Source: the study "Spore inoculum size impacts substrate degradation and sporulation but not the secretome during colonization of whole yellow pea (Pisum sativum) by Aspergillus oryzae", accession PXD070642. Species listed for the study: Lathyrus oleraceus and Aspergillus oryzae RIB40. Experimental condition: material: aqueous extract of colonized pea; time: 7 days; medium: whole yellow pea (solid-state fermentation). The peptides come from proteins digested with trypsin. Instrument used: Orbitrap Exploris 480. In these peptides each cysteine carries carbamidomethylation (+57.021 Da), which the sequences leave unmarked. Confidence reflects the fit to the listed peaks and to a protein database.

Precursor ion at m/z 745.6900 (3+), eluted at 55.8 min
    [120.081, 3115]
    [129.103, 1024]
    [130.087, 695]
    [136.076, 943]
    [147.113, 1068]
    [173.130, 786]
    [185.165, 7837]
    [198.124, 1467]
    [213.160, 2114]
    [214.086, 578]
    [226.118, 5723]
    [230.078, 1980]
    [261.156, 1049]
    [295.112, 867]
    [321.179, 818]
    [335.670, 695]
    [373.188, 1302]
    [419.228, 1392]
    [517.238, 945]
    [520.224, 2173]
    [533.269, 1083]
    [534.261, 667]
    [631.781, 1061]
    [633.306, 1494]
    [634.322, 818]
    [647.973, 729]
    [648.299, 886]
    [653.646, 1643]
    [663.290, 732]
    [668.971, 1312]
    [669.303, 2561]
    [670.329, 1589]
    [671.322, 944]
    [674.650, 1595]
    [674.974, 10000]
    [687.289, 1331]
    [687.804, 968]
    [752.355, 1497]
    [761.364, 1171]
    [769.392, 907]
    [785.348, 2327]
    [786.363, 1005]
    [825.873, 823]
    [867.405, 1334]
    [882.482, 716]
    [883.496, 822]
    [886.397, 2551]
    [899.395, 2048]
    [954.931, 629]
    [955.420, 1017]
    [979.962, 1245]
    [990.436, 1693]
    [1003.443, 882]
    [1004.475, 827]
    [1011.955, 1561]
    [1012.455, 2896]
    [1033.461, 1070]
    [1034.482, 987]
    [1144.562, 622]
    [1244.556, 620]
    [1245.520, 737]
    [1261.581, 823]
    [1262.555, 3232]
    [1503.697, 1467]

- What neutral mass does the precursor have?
  Subtract 1.00728 from the m/z and multiply the result by 3: 2234.048 Da.

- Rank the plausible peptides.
  1) VIPQFM(ox)LQGGDFTN(deam)HNGTGGK | 90%
2) VIPQFM(ox)LQGGDFTNHN(deam)GTGGK | 5%

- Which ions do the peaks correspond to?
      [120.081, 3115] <immonium F>
    [129.103, 1024] <y1-H2O>
    [130.087, 695] <y1-NH3>
    [136.076, 943] <unknown>
    [147.113, 1068] <y1>
    [173.130, 786] <unknown>
    [185.165, 7837] <a2>
    [198.124, 1467] <internal PQ-CO>
    [213.160, 2114] <b2>
    [214.086, 578] <unknown>
    [226.118, 5723] <internal PQ>
    [230.078, 1980] <internal GGD>
    [261.156, 1049] <y3>
    [295.112, 867] <internal FM(ox)>
    [321.179, 818] <unknown>
    [335.670, 695] <y7++>
    [373.188, 1302] <internal PQF>
    [419.228, 1392] <y5>
    [517.238, 945] <y10++>
    [520.224, 2173] <internal PQFM(ox)>
    [533.269, 1083] <y6>
    [534.261, 667] <unknown>
    [631.781, 1061] <y13++>
    [633.306, 1494] <internal PQFM(ox)L>
    [634.322, 818] <unknown>
    [647.973, 729] <unknown>
    [648.299, 886] <unknown>
    [653.646, 1643] <unknown>
    [663.290, 732] <unknown>
    [668.971, 1312] <unknown>
    [669.303, 2561] <unknown>
    [670.329, 1589] <y7>
    [671.322, 944] <unknown>
    [674.650, 1595] <unknown>
    [674.974, 10000] <y19+++>
    [687.289, 1331] <y14-NH3++>
    [687.804, 968] <unknown>
    [752.355, 1497] <y15++>
    [761.364, 1171] <internal PQFM(ox)LQ>
    [769.392, 907] <unknown>
    [785.348, 2327] <y8>
    [786.363, 1005] <unknown>
    [825.873, 823] <y16++>
    [867.405, 1334] <y17-CH4SO++>
    [882.482, 716] <unknown>
    [883.496, 822] <unknown>
    [886.397, 2551] <y9>
    [899.395, 2048] <y17++>
    [954.931, 629] <y18-NH3++>
    [955.420, 1017] <unknown>
    [979.962, 1245] <y19-CH4SO++>
    [990.436, 1693] <unknown>
    [1003.443, 882] <y19-NH3++>
    [1004.475, 827] <unknown>
    [1011.955, 1561] <y19++>
    [1012.455, 2896] <y19++ M+1>
    [1033.461, 1070] <y10>
    [1034.482, 987] <unknown>
    [1144.562, 622] <unknown>
    [1244.556, 620] <unknown>
    [1245.520, 737] <y13-NH3>
    [1261.581, 823] <unknown>
    [1262.555, 3232] <y13>
    [1503.697, 1467] <y15>